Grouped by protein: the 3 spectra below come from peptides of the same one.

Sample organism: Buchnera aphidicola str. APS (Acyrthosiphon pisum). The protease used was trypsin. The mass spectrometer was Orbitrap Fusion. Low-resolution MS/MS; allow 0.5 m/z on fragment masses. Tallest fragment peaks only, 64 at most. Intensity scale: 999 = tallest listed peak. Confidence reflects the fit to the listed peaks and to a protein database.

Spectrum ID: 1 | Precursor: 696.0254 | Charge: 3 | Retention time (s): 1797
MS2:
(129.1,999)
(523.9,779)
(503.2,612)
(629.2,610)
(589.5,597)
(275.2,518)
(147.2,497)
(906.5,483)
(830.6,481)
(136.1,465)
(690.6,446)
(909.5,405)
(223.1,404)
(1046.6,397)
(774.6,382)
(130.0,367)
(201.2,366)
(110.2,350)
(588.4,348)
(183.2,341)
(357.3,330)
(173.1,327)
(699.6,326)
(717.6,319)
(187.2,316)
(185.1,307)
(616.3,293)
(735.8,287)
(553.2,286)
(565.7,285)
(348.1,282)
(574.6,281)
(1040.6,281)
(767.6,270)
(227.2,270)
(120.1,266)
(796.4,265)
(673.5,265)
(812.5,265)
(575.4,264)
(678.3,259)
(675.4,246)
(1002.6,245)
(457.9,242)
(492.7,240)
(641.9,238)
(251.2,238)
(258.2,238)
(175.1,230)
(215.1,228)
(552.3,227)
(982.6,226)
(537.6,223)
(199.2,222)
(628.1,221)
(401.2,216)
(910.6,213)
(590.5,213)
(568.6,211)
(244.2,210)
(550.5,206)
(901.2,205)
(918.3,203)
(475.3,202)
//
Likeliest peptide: YSDHITIPIHIQDYDKK
Confidence in the match: 99%
Peak annotations:
y1+ 147.2
y2+ 275.2
y4+ 553.2
y6+ 796.4
y7+ 909.5
y8+ 1046.6
y8++ 523.9
y10++ 629.2
y12++ 735.8
y14+++ 574.6
b2+ 251.2
b4+ 503.2
b5+ 616.3
b7+ 830.6
b9+ 1040.6
b10++ 589.5
b13++ 767.6
b15++ 906.5
y2-NH3+ 258.2
b3-H2O+ 348.1
b7-H2O+ 812.5
a2+ 223.1
a4+ 475.3
imm H 110.2
imm Y 136.1
y7+ iso1 910.6

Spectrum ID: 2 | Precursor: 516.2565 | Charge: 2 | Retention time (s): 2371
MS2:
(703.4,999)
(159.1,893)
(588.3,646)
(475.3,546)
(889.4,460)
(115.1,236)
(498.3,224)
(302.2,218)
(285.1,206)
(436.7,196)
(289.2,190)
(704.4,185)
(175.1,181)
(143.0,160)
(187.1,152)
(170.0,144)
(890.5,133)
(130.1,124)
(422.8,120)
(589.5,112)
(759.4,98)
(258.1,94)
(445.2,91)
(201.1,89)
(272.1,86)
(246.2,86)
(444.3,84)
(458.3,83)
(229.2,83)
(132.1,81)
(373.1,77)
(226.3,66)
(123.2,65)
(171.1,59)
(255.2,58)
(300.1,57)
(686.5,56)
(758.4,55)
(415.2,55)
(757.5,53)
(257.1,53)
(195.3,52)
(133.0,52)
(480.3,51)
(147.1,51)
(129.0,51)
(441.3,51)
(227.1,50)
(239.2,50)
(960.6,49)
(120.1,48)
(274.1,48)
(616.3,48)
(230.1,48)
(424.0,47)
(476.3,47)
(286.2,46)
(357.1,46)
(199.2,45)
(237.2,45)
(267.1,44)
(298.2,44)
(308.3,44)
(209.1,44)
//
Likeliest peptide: AAWDIWNR
Confidence in the match: 99%
Peak annotations:
y1+ 175.1
y2+ 289.2
y3+ 475.3
y4+ 588.3
y5+ 703.4
y6+ 889.4
y6++ 445.2
b2+ 143.0
b4+ 444.3
y2-NH3+ 272.1
a2+ 115.1
imm W 159.1
y3+ iso1 476.3
y4+ iso1 589.5
y5+ iso1 704.4
y6+ iso1 890.5

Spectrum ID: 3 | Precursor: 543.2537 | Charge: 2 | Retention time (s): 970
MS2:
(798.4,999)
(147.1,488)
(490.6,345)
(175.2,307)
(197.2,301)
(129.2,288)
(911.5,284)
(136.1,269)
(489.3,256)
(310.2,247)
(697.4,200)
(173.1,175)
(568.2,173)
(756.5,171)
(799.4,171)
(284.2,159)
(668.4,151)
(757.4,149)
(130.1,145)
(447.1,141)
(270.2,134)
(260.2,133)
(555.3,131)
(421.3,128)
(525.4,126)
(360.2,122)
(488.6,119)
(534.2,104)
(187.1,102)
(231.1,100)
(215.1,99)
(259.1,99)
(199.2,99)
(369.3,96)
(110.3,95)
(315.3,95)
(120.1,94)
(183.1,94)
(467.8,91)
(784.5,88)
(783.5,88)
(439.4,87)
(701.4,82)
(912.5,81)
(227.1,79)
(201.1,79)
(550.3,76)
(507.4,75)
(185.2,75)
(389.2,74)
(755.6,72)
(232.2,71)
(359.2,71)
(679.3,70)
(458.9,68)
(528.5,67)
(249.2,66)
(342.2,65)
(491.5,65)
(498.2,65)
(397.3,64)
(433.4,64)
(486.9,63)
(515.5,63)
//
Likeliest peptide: SSITEEEYK
Confidence in the match: 99%
Peak annotations:
y2+ 310.2
y3+ 439.4
y4+ 568.2
y5+ 697.4
y6+ 798.4
y7+ 911.5
b2+ 175.2
b4+ 389.2
y1-H2O+ 129.2
y3-H2O+ 421.3
y4-H2O+ 550.3
y5-H2O+ 679.3
b3-H2O+ 270.2
a3+ 260.2
y1+ or a2+ 147.1
prec-H2O++ 534.2
imm Y 136.1
y6+ iso1 799.4
y7+ iso1 912.5

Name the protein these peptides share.
Chaperone protein HtpG (htpG, P57555).

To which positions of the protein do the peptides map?
YSDHITIPIHIQDYDKK (202-218), SSITEEEYK (239-247), AAWDIWNR (284-291).

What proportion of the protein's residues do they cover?
Covered residues: 34/624 (5%).